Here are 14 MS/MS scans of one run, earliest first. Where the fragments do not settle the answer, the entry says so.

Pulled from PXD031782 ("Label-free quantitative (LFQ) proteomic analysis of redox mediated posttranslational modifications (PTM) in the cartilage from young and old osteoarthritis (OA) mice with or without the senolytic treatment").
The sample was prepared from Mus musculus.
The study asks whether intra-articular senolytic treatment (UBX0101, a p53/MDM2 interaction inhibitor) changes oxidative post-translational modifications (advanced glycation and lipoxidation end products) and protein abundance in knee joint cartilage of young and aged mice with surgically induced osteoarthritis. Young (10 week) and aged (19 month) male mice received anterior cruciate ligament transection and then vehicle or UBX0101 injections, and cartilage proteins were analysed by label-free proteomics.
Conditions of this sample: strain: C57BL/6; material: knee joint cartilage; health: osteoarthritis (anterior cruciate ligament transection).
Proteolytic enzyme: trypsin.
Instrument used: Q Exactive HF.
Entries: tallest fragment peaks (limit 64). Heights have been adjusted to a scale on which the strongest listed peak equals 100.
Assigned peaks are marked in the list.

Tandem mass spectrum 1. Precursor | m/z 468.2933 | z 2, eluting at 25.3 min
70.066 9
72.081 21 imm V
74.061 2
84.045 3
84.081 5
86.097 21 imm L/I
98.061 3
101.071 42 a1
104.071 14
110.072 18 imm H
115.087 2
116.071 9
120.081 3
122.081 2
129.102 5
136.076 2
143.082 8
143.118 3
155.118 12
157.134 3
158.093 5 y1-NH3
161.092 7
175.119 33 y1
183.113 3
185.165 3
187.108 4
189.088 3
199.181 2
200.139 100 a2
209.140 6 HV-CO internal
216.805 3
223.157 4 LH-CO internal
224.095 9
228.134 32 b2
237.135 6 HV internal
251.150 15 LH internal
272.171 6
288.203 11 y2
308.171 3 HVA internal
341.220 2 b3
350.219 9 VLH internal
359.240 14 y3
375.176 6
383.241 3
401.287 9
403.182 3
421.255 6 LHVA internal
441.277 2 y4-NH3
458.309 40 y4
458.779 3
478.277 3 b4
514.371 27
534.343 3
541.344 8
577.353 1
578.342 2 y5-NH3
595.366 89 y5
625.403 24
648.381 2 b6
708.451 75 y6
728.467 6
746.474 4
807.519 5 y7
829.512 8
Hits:
1) [+57.0215]-AVLHVALR (good, 85%)
Modified residues: carbamidomethylation on the N-terminus
Share of listed intensity explained: 71%
Order not shown by the fragments: none

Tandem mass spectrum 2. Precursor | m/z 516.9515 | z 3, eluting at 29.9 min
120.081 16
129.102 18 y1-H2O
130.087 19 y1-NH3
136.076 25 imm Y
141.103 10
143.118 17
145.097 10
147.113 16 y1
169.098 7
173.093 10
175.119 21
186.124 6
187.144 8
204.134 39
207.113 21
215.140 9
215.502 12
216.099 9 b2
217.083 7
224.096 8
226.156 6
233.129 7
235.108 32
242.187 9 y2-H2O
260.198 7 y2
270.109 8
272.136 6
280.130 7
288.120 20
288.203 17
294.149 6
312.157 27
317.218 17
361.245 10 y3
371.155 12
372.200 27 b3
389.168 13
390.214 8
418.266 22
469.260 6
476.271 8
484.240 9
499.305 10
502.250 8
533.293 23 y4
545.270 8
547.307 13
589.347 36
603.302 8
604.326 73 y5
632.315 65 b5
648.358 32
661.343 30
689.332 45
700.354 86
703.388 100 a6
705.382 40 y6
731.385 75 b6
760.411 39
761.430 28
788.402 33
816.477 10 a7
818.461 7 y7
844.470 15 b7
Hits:
1) SQRPYVLTAD[+57.0215]TLK (fair, 70%)

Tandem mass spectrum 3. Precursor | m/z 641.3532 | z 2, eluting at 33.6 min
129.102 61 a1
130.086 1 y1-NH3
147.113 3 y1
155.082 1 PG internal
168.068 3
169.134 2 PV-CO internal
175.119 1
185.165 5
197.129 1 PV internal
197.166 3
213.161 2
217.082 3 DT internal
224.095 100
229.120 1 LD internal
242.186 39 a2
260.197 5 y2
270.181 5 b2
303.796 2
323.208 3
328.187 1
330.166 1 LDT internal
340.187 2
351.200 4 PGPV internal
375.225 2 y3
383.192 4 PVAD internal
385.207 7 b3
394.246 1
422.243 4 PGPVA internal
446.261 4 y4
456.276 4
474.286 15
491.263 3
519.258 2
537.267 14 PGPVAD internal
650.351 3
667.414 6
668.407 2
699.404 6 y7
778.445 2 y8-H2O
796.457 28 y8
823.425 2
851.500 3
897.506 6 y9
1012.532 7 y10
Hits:
1) [+57.0215]-VLDTPGPVADLK (fair, 75%)

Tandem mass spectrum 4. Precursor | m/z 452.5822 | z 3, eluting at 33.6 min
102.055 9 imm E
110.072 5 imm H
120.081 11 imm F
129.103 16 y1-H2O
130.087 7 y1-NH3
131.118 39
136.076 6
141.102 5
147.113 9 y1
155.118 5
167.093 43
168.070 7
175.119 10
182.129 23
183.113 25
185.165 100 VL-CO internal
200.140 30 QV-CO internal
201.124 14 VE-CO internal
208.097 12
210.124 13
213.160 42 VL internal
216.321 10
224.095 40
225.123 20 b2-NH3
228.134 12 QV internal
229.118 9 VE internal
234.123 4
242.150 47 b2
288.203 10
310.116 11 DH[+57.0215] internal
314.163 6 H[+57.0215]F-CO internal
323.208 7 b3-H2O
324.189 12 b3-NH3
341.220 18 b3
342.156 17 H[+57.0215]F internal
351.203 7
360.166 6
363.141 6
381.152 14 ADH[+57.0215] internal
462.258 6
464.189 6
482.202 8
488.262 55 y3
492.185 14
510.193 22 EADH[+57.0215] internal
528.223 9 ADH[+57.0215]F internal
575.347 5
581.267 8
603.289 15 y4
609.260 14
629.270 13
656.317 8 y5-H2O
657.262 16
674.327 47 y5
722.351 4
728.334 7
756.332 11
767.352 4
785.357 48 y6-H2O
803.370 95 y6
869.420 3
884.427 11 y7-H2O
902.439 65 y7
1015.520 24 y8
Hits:
1) IQVLVEADH[+57.0215]FK (tentative, 55%)

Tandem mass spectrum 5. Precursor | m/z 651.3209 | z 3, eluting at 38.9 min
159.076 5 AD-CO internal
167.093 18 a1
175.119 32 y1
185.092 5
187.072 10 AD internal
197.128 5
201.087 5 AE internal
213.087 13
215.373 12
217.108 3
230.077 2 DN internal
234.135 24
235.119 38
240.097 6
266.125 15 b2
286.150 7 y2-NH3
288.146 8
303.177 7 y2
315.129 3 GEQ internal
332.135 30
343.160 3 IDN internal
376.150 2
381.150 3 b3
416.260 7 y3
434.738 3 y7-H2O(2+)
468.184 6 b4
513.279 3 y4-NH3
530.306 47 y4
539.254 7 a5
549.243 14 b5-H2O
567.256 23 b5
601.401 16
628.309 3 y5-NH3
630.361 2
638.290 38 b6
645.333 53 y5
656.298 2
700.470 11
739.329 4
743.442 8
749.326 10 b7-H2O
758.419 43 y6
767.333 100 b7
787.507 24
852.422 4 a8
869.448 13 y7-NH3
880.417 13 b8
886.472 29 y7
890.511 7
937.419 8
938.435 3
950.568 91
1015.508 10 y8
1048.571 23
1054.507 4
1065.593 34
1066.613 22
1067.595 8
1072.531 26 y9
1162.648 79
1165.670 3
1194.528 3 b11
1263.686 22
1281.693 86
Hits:
1) [+57.0215]-HADSVAELGEQIDNLQR (tentative, 45%)
2) H[+57.0215]ADSVAELGEQIDNLQR (speculative, 30%)

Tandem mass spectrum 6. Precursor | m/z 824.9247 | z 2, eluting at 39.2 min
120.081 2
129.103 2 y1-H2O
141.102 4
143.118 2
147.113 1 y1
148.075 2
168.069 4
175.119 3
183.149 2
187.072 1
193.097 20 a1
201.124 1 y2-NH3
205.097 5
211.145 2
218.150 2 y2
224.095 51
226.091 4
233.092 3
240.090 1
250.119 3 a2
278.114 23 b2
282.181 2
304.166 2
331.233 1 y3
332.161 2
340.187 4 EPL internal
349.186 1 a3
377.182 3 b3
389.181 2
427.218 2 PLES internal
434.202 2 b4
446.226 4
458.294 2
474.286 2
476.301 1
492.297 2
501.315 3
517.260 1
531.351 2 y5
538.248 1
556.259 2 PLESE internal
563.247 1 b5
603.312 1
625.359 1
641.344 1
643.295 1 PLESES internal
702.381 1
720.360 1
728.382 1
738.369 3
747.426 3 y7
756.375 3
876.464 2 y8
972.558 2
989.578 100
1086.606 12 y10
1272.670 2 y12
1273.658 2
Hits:
1) [+57.0215]-YGVGEPLESESLIAK (fair, 75%)

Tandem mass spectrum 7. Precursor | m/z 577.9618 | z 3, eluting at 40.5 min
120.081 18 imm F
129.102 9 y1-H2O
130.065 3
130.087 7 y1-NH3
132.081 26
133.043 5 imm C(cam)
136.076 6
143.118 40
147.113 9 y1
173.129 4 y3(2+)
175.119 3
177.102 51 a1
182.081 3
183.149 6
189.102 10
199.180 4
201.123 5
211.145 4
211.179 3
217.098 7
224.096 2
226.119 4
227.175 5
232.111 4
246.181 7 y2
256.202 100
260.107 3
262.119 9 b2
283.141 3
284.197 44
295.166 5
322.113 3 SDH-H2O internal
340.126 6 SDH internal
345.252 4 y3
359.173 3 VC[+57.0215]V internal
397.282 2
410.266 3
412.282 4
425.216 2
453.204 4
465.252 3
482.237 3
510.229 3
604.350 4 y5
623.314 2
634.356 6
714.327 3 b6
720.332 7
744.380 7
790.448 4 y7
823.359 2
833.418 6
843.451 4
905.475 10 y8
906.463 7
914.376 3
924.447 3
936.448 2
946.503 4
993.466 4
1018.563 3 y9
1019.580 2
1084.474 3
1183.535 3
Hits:
1) [+57.0215]-FGISDHIDSVC[+57.0215]VVVK (fair, 70%)

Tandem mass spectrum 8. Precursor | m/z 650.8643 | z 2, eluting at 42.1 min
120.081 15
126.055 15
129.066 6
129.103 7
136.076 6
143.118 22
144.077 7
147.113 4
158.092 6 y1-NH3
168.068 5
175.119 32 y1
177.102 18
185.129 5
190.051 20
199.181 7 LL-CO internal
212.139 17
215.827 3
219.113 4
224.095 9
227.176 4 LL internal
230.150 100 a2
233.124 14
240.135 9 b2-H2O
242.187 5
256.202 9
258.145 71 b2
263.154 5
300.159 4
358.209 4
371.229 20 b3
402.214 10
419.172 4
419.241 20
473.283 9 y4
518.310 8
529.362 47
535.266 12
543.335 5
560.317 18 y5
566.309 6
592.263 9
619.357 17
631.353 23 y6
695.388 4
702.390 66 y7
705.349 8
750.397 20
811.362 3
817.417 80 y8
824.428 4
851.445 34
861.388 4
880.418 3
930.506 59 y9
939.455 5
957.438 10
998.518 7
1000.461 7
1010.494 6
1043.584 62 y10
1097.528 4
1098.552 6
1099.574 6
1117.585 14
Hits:
1) [+57.0215]-SLLLDAASGQLR (fair, 65%)

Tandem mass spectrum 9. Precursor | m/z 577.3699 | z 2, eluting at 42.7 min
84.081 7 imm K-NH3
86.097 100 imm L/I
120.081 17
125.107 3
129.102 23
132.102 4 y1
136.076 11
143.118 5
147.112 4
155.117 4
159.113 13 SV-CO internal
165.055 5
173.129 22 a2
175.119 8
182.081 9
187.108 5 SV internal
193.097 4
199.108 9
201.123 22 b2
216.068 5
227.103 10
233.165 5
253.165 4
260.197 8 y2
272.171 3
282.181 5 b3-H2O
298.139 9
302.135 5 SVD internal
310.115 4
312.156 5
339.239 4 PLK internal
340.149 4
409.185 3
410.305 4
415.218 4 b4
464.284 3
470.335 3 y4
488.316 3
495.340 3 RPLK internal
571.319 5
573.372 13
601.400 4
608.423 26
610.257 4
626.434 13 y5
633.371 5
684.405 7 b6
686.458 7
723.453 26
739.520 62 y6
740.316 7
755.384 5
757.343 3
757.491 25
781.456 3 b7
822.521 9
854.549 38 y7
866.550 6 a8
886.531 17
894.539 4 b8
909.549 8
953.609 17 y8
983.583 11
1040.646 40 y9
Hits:
1) LSVDLRPLKI (firm, 99%)
Modified residues: none
Share of listed intensity explained: 54%
Taxon: Mus musculus
Specificity: one end was not made by the enzyme
Order not shown by the fragments: none

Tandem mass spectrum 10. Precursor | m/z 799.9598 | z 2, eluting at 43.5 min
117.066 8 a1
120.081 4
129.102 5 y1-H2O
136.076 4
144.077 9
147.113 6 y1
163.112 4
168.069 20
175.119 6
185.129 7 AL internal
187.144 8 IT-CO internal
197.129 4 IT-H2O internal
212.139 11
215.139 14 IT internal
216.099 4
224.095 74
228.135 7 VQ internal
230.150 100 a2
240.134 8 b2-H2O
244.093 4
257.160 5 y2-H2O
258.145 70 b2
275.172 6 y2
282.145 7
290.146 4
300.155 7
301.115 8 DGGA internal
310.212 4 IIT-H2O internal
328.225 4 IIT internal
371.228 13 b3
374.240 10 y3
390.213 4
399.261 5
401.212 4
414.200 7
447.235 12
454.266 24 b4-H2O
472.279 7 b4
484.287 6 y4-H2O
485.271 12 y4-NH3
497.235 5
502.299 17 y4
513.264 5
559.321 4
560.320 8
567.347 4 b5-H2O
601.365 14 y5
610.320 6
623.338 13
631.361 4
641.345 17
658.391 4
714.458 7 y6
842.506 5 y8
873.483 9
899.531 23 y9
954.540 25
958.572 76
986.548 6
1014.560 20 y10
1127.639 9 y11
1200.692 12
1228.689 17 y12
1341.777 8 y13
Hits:
1) [+57.0215]-SIITLDGGALVQVQK (fair, 70%)

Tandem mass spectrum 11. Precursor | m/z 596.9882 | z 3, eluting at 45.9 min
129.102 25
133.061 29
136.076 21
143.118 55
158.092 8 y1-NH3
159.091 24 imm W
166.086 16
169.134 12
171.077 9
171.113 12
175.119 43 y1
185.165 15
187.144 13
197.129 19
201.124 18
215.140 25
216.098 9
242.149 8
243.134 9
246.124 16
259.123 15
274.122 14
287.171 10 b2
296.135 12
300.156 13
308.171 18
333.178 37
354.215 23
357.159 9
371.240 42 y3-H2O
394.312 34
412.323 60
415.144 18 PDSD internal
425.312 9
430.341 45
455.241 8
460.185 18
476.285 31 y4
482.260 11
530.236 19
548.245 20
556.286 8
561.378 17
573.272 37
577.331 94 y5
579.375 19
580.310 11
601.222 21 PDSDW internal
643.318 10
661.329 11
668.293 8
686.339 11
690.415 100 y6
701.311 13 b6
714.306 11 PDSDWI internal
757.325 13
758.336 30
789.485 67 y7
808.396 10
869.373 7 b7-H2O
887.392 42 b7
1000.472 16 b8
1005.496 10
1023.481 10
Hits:
1) [+57.0215]-TKPDSDWIVITSTLR (tentative, 55%)
2) TK[+57.0215]PDSDWIVITSTLR (speculative, 10%)

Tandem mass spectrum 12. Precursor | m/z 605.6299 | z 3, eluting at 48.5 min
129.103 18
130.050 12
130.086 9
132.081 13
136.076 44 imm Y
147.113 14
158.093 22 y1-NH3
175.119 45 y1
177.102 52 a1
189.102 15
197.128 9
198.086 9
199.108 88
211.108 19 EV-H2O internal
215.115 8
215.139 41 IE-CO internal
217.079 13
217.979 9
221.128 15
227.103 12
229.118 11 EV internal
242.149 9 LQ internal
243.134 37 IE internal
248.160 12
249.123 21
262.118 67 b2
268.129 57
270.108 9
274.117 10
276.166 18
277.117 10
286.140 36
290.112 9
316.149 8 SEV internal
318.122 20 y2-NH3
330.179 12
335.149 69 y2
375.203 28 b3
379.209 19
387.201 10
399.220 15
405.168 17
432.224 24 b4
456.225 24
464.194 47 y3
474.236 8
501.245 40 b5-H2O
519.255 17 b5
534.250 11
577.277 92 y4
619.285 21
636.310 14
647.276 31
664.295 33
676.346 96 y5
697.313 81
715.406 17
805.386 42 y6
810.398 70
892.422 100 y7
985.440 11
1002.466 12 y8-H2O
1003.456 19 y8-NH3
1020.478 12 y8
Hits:
1) [+57.0215]-FGIGSYLQSEVIEC[+57.0215]R (fair, 75%)

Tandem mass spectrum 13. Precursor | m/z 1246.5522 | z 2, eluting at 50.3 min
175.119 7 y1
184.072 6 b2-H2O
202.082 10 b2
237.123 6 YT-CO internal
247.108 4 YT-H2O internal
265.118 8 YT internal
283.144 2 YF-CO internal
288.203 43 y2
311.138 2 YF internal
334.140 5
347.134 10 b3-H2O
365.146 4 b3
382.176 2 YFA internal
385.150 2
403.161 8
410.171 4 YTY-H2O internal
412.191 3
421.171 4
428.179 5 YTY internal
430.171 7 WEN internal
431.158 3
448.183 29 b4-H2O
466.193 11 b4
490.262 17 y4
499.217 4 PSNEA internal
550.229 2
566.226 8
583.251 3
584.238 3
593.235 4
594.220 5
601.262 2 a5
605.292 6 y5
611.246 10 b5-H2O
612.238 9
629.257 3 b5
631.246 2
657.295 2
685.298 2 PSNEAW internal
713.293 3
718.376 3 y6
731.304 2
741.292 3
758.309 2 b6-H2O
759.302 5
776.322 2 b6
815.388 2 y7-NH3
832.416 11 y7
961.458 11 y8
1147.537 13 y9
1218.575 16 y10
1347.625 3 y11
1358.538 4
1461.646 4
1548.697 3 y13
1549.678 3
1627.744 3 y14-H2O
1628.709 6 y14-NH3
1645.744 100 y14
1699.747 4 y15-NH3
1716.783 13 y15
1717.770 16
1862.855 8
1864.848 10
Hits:
1) [+57.0215]-GSYTYFAPSNEAWENLDSDIR (fair, 65%)

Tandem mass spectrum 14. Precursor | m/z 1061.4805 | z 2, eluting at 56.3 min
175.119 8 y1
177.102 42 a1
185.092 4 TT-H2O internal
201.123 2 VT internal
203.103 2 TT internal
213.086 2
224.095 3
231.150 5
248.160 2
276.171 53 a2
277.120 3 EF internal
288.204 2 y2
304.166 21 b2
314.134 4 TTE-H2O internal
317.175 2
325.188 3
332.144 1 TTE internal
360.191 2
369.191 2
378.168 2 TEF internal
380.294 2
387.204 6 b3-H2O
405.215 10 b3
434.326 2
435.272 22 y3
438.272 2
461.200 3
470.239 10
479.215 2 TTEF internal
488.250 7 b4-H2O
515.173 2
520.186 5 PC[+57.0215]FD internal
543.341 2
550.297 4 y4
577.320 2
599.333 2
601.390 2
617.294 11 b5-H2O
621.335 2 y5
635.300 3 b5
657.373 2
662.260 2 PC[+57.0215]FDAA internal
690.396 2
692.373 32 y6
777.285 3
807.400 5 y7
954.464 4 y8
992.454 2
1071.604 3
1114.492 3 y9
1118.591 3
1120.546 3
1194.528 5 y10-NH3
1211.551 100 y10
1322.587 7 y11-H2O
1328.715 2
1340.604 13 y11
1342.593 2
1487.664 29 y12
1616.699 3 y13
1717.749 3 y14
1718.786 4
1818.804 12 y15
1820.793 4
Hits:
1) [+57.0215]-FVTTEFEPC[+57.0215]FDAADFIR (fair, 70%)